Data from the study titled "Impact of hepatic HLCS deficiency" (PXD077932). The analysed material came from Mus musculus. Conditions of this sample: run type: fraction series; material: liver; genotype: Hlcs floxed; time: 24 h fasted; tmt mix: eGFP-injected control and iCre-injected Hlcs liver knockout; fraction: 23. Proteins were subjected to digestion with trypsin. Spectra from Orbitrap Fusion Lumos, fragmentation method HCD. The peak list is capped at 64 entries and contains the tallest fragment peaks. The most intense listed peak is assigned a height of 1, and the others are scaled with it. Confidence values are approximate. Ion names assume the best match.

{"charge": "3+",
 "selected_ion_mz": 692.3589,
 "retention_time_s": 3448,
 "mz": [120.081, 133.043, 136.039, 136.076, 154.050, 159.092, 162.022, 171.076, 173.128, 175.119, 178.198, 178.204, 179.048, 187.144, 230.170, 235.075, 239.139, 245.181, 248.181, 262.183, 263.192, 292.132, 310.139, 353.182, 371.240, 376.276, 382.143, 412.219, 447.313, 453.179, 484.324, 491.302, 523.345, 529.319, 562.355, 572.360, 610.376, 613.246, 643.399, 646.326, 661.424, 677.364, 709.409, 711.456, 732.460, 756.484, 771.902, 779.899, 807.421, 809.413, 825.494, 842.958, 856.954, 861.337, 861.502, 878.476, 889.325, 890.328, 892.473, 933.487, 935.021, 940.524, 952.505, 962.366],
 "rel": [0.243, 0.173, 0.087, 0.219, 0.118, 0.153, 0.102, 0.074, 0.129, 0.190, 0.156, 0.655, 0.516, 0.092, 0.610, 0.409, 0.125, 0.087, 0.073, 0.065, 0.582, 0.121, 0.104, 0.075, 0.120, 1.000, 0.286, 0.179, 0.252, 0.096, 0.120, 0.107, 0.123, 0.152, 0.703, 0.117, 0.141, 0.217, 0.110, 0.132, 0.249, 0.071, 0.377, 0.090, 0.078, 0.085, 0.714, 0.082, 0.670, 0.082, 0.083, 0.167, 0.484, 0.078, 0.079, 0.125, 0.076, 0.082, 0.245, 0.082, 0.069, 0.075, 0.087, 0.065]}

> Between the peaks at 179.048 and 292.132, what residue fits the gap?
Spacing 113.084 -> leucine or isoleucine (L/I), residue mass 113.084.

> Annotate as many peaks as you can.
y1 +C[+57.0215] = 179.05; y2 +L = 292.13; b4 = 572.36; b5 +A = 643.40; b6 +L = 756.48; b12²⁺ = 771.90; b13²⁺ +A = 807.42; b14²⁺ +V = 856.95; b15²⁺ +A = 892.47; C(cam) immonium = 133.04; tag ion = 230.17

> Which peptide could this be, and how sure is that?
[+229.1629]-TAAVALQEEREDAVALC[+57.0215], probability 0.99

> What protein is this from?
Isobutyryl-CoA dehydrogenase, mitochondrial (Acad8, Q9D7B6), residues 333 to 349.

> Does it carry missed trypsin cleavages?
1, on the C-terminal side of R10.